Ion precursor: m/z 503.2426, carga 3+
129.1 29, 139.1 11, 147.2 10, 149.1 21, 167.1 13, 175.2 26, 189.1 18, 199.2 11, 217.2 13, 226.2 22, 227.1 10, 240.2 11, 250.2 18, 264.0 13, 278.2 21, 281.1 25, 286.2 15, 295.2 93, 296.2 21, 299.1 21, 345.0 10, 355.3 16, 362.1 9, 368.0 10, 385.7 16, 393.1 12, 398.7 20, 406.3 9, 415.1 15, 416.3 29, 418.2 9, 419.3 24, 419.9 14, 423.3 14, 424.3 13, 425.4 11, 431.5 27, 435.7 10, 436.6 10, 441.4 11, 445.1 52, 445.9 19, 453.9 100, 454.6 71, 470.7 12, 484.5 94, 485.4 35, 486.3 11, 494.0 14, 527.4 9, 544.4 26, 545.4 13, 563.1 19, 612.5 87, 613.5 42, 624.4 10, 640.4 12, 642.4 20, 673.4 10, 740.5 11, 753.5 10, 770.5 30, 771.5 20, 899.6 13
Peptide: unassigned
Precursor neutral mass: 1506.706 Da

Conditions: Species: Mus musculus. MS instrument: Orbitrap Fusion Lumos. Low-resolution MS/MS; allow 0.5 m/z on fragment masses.